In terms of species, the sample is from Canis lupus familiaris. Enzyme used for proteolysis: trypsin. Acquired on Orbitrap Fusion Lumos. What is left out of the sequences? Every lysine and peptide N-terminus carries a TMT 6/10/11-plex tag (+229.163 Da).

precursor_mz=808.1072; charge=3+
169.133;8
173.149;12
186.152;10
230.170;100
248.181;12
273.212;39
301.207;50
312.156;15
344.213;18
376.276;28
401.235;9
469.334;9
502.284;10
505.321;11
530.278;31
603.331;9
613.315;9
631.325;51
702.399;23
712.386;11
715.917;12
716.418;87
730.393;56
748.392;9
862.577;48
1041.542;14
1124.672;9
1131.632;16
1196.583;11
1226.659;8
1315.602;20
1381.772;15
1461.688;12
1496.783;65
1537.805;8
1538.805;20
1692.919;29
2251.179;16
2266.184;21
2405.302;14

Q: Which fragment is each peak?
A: 376.276 y1; 505.321 y2; 862.577 y3; 1124.672 y5; 1381.772 y7; 1692.919 y10; 344.213 b1; 401.235 b2; 530.278 b3; 631.325 b4; 730.393 b5; 1041.542 b8; 613.315 b4-H2O; 712.386 b5-H2O; 502.284 a3; 603.331 a4; 702.399 a5; 312.156 internal-PVD; 230.170 intact tag

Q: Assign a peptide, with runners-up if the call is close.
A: NGETVPVDEQFDKEK - 0.99